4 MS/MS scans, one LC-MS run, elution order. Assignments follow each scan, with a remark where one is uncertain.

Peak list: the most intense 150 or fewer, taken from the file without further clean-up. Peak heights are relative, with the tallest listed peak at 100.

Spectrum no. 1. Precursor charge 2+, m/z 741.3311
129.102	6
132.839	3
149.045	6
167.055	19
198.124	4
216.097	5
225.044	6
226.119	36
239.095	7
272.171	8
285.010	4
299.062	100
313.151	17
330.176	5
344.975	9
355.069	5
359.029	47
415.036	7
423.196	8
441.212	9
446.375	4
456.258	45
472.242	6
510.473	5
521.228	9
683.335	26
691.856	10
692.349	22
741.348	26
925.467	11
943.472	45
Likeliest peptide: PQSQPPHSS[+79.9663]PSPR [0.70]; PQSQPPHS[+79.9663]SPSPR [0.05]
These differ only in where the modification sits.
What each peak is (top candidate): 198.124 = a2 | 216.097 = internal-QS | 226.119 = b2 | 272.171 = y2 | 313.151 = b3 | 423.196 = b4-H2O | 441.212 = b4 | 456.258 = y4 | 472.242 = y9-H3PO4^2 | 521.228 = y9^2 | 692.349 = p-H3PO4^2 | 943.472 = y9-H3PO4

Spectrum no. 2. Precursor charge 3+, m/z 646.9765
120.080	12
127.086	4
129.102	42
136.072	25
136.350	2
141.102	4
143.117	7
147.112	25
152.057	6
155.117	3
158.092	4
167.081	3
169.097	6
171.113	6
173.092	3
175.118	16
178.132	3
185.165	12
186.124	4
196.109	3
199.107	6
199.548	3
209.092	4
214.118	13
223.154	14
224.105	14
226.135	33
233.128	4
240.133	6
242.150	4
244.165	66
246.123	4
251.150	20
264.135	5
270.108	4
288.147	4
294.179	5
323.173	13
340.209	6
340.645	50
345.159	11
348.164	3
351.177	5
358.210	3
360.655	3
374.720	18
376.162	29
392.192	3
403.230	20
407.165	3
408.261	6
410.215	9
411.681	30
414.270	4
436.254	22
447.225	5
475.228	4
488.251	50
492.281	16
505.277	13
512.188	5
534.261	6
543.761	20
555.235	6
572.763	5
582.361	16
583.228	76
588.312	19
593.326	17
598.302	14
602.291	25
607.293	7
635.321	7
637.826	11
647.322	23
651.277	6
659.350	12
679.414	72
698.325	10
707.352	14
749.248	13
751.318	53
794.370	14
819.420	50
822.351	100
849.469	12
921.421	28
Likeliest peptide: no confident match

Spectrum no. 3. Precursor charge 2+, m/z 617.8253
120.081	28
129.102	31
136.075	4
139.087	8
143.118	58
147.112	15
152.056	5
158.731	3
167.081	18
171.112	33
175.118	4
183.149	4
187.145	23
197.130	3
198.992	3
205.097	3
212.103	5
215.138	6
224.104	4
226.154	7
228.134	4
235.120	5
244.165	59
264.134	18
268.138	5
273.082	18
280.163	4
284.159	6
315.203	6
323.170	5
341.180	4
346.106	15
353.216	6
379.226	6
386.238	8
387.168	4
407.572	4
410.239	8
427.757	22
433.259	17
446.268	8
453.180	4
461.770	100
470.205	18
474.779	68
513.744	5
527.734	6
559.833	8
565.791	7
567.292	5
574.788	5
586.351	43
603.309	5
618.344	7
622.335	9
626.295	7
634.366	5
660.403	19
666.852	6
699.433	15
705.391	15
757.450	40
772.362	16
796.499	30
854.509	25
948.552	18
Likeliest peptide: GITS[+79.9663]PISLAAPK [0.95]
Calculated monoisotopic mass: 1233.6370 Da
Protein match: Poly(A) polymerase alpha (PAPOLA, P51003)
What each peak is: 129.102 = y1-H2O | 143.118 = a2 | 147.112 = y1 | 171.112 = b2 | 226.154 = y2-H2O | 244.165 = y2 | 315.203 = y3 | 341.180 = b4-H3PO4 | 353.216 = internal-LAAP | 386.238 = y4 | 433.259 = y9-H3PO4^2 | 586.351 = y6 | 699.433 = y7 | 796.499 = y8

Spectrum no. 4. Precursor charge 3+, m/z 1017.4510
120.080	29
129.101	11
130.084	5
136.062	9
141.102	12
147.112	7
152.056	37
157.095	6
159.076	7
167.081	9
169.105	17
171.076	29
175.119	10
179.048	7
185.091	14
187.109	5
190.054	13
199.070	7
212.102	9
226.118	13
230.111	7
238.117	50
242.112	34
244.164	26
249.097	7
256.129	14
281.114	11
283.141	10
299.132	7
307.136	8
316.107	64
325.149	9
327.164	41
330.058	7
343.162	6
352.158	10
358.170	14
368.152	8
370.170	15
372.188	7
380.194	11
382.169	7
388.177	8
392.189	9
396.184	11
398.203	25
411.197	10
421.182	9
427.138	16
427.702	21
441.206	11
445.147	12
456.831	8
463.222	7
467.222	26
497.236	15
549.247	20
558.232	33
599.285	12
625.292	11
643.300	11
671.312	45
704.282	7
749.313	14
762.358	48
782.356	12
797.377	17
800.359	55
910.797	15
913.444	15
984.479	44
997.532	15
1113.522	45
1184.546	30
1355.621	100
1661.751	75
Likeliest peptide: STAPSAAAS[+79.9663]ASASAAASSPAGGGAEALELLEHC[+57.0215] [0.25]; STAPS[+79.9663]AAASASASAAASSPAGGGAEALELLEHC[+57.0215] [0.15]; S[+79.9663]TAPSAAASASASAAASSPAGGGAEALELLEHC[+57.0215] [0.15]; STAPSAAASASASAAASS[+79.9663]PAGGGAEALELLEHC[+57.0215] [0.10]
These differ only in where the modification sits.
What each peak is (top candidate): 157.095 = internal-PS-CO | 159.076 = internal-SA | 167.081 = internal-PS-H2O | 171.076 = b2-H2O | 179.048 = y1 | 185.091 = internal-PS | 212.102 = internal-SAA-H2O | 226.118 = internal-PAG | 230.111 = internal-SAA | 238.117 = internal-APS-H2O | 242.112 = b3-H2O | 256.129 = internal-APS | 283.141 = internal-PAGG | 316.107 = y2 | 327.164 = internal-APSA | 343.162 = internal-ASSP | 380.194 = internal-LEH | 398.203 = internal-PSAAA | 411.197 = internal-PAGGGA | 427.138 = y3-H2O | 445.147 = y3 | 497.236 = b6-H2O | 558.232 = y4 | 671.312 = y5 | 762.358 = y15^2 | 797.377 = b10-H3PO4 | 800.359 = y6 | 913.444 = y7 | 984.479 = y8 | 1113.522 = y9 | 1355.621 = y13

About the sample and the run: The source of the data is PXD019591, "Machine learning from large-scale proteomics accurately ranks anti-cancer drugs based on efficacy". The sample derives from Homo sapiens. Conditions of this sample: material: cancer cell line. Protein cleavage by trypsin. Measured on Q Exactive Plus.